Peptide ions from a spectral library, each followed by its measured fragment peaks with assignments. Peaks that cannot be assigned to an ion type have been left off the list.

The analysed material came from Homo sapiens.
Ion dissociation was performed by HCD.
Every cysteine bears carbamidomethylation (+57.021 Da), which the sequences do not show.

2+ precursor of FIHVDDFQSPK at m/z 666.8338
110.071; 0.417 (immonium H)
120.081; 0.267 (immonium F)
129.102; 0.167 (y1-H2O)
130.086; 0.033 (y1-NH3)
147.112; 0.108 (y1)
226.155; 0.110 (y2-H2O)
233.165; 0.246 (a2)
244.165; 0.338 (y2)
331.199; 0.171 (y3)
352.162; 0.045 (internal-HVD)
380.207; 0.103 (b3-H2O)
398.218; 0.434 (b3)
467.188; 0.097 (internal-HVDD)
527.749; 0.027 (y9-H2O(2+))
536.757; 1.000 (y9(2+))
606.323; 0.113 (y5)
721.352; 0.034 (y6)
727.338; 0.040 (b6)
836.376; 0.460 (y7)
935.443; 0.463 (y8)
1072.507; 0.313 (y9)
Confidence: high

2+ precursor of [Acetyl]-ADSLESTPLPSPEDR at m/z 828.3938
114.055; 0.018 (b1)
175.119; 0.081 (y1)
243.134; 0.032 (internal-LE)
298.103; 0.219 (b3-H2O)
316.113; 0.265 (b3)
330.164; 0.022 (internal-SLE)
411.187; 0.430 (b4-H2O)
429.197; 0.372 (b4)
516.241; 0.109 (y4)
540.231; 0.029 (b5-H2O)
558.240; 0.228 (b5)
603.271; 0.035 (y5)
627.263; 0.151 (b6-H2O)
645.274; 0.021 (b6)
700.326; 0.505 (y6)
728.307; 0.083 (b7-H2O)
910.463; 1.000 (y8)
1011.511; 0.122 (y9)
1098.544; 0.240 (y10)
1227.581; 0.152 (y11)
Confidence: high

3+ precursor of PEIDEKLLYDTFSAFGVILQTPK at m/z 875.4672
101.071; 0.129 (immonium Q)
102.055; 0.133 (immonium E)
120.081; 1.000 (immonium F)
129.102; 0.675 (y1-H2O)
130.086; 0.113 (y1-NH3)
136.075; 0.548 (immonium Y)
147.112; 0.174 (y1)
157.096; 0.031 (internal-GV)
159.076; 0.068 (internal-SA)
199.071; 0.051 (internal-DT-H2O)
199.107; 0.283 (a2)
199.180; 0.072 (internal-LL-CO)
201.123; 0.113 (internal-ID-CO)
207.112; 0.066 (internal-FS-CO)
212.102; 0.073 (internal-QT-H2O)
215.138; 0.101 (internal-EI-CO)
217.081; 0.066 (internal-DT)
226.154; 0.079 (y2-H2O)
227.102; 0.461 (b2)
227.175; 0.073 (internal-LL)
228.133; 0.050 (y4-H2O(2+))
229.118; 0.076 (internal-ID)
230.113; 0.032 (internal-QT)
235.108; 0.049 (internal-FS)
240.133; 0.046 (internal-EK-H2O)
242.149; 0.095 (internal-LQ)
243.133; 0.071 (internal-EI)
244.165; 0.271 (y2)
251.101; 0.028 (internal-YD-CO)
258.144; 0.050 (internal-EK)
270.180; 0.078 (internal-GVI)
279.097; 0.061 (internal-YD)
304.166; 0.073 (internal-FGV)
340.186; 0.065 (b3)
345.212; 0.155 (y3)
355.233; 0.028 (internal-ILQ)
362.134; 0.060 (internal-YDT-H2O)
380.145; 0.028 (internal-YDT)
455.210; 0.116 (b4)
473.270; 0.091 (y4)
584.257; 0.071 (b5)
586.362; 0.120 (y5)
699.443; 0.145 (y6)
712.350; 0.079 (b6)
807.417; 0.059 (b7-H2O)
825.429; 0.082 (b7)
855.534; 0.205 (y8)
938.512; 0.050 (b8)
1002.596; 0.127 (y9)
1073.621; 0.057 (y10)
1160.667; 0.089 (y11)
Confidence: high

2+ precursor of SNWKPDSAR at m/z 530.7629
158.093; 0.012 (y1-NH3)
159.092; 0.394 (immonium W)
175.119; 0.084 (y1)
185.055; 0.023 (b2-NH3)
202.082; 0.125 (b2)
273.136; 0.026 (y5(2+))
298.154; 0.127 (b5-H2O(2+))
315.181; 0.096 (y3-H2O)
333.188; 0.246 (y3)
337.184; 0.030 (y6(2+))
371.137; 0.014 (b3-NH3)
388.159; 0.046 (b3)
430.225; 0.043 (y7(2+))
431.191; 0.010 (y4-NH3)
448.212; 0.025 (y4)
487.246; 0.031 (y8(2+))
499.232; 0.013 (b4-NH3)
521.757; 0.011 (precursor-H2O(2+))
522.247; 0.032 (precursor-NH3(2+))
528.245; 0.043 (y5-NH3)
545.268; 1.000 (y5)
673.363; 0.235 (y6)
728.337; 0.011 (b6)
842.414; 0.011 (y7-NH3)
859.442; 0.152 (y7)
Confidence: high